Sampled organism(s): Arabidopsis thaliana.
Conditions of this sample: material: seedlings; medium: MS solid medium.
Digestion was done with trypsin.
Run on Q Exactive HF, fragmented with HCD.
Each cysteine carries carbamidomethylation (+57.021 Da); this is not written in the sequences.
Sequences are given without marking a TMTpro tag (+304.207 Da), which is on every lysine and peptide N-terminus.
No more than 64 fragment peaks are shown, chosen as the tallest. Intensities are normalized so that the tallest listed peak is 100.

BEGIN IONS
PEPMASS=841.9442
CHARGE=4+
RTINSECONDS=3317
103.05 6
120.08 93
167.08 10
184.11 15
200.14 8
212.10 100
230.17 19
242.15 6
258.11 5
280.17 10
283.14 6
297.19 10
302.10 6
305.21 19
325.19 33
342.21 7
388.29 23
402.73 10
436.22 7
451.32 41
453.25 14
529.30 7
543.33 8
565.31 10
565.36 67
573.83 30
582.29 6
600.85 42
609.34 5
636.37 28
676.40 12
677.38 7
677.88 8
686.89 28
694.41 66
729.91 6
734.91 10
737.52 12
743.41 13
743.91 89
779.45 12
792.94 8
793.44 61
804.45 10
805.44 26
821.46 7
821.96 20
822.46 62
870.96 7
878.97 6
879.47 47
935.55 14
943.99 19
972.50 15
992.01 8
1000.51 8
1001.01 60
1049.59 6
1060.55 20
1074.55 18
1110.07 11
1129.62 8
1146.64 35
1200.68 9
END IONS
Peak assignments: 451.32 [y1 +K], 565.36 [y2 +N], 694.41 [y3 +E], 822.46 [y4 +Q], 935.55 [y5 +I], 1049.59 [y6 +N], 1146.64 [y7 +P], 573.83 [y7(2+)], 609.34 [y8(2+) +A], 737.52 [b1 +K], 543.33 [b4(2+) +YGQ], 1200.68 [b5 +D], 600.85 [b5(2+)], 636.37 [b6(2+) +A], 686.89 [b7(2+) +T], 743.91 [b8(2+) +N], 793.44 [b9(2+) +V], 821.96 [b10(2+) +G], 879.47 [b11(2+) +D], 943.99 [b12(2+) +E], 972.50 [b13(2+) +G], 1001.01 [b14(2+) +G], 1074.55 [b15(2+) +F], 1110.07 [b16(2+) +A], 676.40 [y3-H2O], 677.38 [y3-NH3], 804.45 [y4-H2O], 805.44 [y4-NH3], 402.73 [y4-H2O(2+)], 1129.62 [y7-NH3], 565.31 [y7-NH3(2+)], 677.88 [b7-H2O(2+)], 734.91 [b8-H2O(2+)], 870.96 [b11-NH3(2+)], 992.01 [b14-H2O(2+)], 184.11 [internal-PN-CO], 212.10 [internal-PN], 242.15 [internal-IQ], 258.11 [internal-QE], 283.14 [internal-APN], 302.10 [internal-GDE], 325.19 [internal-PNI], 453.25 [internal-PNIQ], 582.29 [internal-PNIQE], 120.08 [imm(F)], 305.21 [intact tag]
Top candidate: KYGQDATNVGDEGGFAPNIQENK
Certainty: 0.99
Elemental formula: C128[13C]21H233N33[15N]6O48; Monoisotopic mass: 3363.7517 Da; Precursor error: -1.2 ppm; Share of listed intensity explained: 87%; Bonds covered: 20 of 22; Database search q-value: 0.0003; Stretches of unproven order: Y2-Q4